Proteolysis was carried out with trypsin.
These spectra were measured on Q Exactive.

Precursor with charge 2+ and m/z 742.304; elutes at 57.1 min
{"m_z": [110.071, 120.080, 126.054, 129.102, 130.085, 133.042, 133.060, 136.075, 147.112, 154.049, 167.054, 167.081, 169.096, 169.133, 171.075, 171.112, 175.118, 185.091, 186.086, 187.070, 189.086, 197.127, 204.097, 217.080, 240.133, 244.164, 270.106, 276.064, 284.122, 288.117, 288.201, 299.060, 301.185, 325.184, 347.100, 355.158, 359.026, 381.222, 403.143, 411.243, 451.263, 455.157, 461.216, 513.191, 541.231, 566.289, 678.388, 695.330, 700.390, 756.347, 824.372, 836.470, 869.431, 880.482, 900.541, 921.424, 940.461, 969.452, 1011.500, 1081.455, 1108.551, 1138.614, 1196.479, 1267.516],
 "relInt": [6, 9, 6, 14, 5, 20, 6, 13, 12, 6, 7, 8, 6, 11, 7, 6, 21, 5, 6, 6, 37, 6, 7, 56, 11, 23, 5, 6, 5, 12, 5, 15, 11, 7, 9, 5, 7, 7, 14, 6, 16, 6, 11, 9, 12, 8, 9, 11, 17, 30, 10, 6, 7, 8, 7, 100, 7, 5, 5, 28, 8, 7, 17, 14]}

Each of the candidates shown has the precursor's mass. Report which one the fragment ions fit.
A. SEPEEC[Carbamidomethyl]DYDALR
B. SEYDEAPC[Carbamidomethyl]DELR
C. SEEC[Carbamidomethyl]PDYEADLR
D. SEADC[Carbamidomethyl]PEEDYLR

Chosen: D (SEADC[Carbamidomethyl]PEEDYLR).

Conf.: very strong
Fragment ions:
921.424 → y7+
217.080 → b2+
189.086 → a2+
1081.455 → y8+
175.118 → y1+
133.042 → imm C(cam)
1196.479 → y9+
451.263 → y3+
1267.516 → y10+
403.143 → b4+
136.075 → imm Y
288.117 → b3+
541.231 → y8++
461.216 → y7++
695.330 → y5+
824.372 → y6+
347.100 → internal ADC[Carbamidomethyl]
566.289 → y4+
187.070 → internal AD
276.064 → internal DC[Carbamidomethyl]
270.106 → b3-H2O+
288.201 → y2+